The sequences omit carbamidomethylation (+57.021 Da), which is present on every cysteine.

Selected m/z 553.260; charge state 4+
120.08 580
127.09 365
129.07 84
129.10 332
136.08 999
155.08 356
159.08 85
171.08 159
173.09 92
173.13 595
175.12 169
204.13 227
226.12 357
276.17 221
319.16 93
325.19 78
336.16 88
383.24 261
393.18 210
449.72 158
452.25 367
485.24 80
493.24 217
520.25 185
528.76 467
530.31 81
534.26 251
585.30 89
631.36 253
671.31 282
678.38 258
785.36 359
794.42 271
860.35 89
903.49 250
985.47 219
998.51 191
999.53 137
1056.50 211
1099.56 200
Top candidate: TDDDKMATYLASLNHEETR
Confidence: confident
Mods: none | Elemental formula: C91H144N26O36S | Theoretical neutral mass: 2208.9957 Da | Intensity explained: 48% | Bond coverage: 9 of 18 | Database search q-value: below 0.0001 | Neutral mass: 2209.011 Da | Order not shown by the fragments: T1-Y9
Annotation:
immonium Y	136.08
y_9++	528.76
y_6	785.36
int. AT-H2O	155.08
y_5	671.31
y_4	534.26
y_2	276.17
y_8	985.47
y_8++	493.24
y_9	1056.50
y_6++	393.18
y_9-NH3++	520.25
y_1	175.12
y_7++	449.72
int. AT	173.09
y_10++	585.30
b_8-H2O	860.35
y_5++	336.16
int. AS	159.08

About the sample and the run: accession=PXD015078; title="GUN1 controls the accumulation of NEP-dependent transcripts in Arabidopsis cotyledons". Source organism: Arabidopsis thaliana. Soluble protein extracts from 6-day-old seedlings grown on plates with or without the plastid translation inhibitor lincomycin were analysed by DDA proteomics to find chloroplast transit peptide fragments. Wild type and gun1 mutants were compared; the runs here are wild type (Col-0) only. Recorded for this sample: strain: Col-0; genotype: wild type; material: seedlings (cotyledons); treatment: none (no lincomycin); time: 6 days after sowing; extract: soluble protein fraction. Proteolysis: trypsin. MS used: Q Exactive.